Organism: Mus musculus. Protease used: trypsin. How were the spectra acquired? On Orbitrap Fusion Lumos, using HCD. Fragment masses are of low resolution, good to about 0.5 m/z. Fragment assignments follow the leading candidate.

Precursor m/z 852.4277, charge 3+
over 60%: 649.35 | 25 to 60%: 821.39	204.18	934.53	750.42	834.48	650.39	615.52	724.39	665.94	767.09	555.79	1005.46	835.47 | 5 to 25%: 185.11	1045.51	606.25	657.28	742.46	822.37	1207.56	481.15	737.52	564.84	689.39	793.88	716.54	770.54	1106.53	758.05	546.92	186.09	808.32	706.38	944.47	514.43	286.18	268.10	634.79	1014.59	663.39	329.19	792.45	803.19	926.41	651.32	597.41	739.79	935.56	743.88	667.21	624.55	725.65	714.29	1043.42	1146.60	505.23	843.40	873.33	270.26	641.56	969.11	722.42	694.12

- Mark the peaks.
  481.15 (y5) | 649.35 (y7 +PA) | 750.42 (y8 +T) | 821.39 (y9 +A) | 934.53 (y10 +L) | 1005.46 (y11 +A) | 1106.53 (y12 +T) | 1207.56 (y13 +T) | 742.46 (b7) | 843.40 (b8 +T) | 944.47 (b9 +T) | 1045.51 (b10 +T) | 1146.60 (b11 +T) | 624.55 (b12 2+ +T) | 725.65 (b14 2+ +TT) | 724.39 (b7-H2O) | 926.41 (b9-H2O) | 665.94 (b13-H2O 2+) | 716.54 (b14-H2O 2+) | 767.09 (b15-H2O 2+) | 650.39 (y7 13C) | 822.37 (y9 13C) | 935.56 (y10 13C)

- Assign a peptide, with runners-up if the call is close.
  {"AQRPSTTTTTTTTTTALATPAGCSSK": "almost certain"}

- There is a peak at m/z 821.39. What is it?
  That's y9 at m/z 821.39, in other words the last 9 residues (ATPAGCSSK), charge 1+.